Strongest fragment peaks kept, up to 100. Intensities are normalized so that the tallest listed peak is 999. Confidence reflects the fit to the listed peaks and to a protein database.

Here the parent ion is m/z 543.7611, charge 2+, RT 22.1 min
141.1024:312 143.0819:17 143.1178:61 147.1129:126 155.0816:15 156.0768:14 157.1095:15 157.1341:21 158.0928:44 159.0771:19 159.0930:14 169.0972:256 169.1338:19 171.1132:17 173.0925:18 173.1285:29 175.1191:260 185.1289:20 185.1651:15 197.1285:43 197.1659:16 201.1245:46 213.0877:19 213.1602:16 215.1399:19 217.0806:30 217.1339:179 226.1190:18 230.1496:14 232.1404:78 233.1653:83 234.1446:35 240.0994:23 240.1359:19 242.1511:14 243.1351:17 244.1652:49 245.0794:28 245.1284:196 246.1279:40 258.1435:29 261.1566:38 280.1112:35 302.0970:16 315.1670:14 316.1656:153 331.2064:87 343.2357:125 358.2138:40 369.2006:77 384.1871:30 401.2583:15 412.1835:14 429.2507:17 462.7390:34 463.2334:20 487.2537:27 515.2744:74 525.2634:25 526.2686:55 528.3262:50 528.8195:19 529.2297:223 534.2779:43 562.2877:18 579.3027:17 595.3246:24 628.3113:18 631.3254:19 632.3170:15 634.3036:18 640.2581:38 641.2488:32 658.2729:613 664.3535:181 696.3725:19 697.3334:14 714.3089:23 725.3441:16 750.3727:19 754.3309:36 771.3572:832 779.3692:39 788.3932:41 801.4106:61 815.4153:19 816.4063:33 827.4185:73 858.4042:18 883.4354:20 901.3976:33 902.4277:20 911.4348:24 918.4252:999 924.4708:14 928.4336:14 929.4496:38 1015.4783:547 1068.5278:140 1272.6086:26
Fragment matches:
a2: 141.1024
y1-H2O: 157.1095
y1-NH3: 158.0928
b2: 169.0972
y1: 175.1191
int. IE-CO: 215.1399
int. PF-CO: 217.1339
y2: 232.1404
int. IE: 243.1351
int. PF: 245.1284
b3: 316.1656
int. PFI: 358.2138
y3: 369.2006
a4: 401.2583
b4: 429.2507
int. PFIE: 487.2537
y4: 529.2297
y5-H2O: 640.2581
y5-NH3: 641.2488
y5: 658.2729
y6-NH3: 754.3309
y6: 771.3572
y7-NH3: 901.3976
y7: 918.4252
y8: 1015.4783
First choice: APFIEC(cam)HGR
Reliability: 99%
Calculated monoisotopic mass: 1085.5076 Da
Precursor error: -0.0 ppm
Intensity explained: 66%
Measured neutral mass: 1085.508 Da

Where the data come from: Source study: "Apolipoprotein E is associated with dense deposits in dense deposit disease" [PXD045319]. The sample derives from Homo sapiens. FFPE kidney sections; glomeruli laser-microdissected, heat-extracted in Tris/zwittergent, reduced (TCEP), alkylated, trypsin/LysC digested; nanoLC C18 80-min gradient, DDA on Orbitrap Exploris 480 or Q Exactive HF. The sample: material: laser-microdissected glomeruli (FFPE kidney biopsy); clinical group: dense deposit disease. Peptides were produced with trypsin as the protease.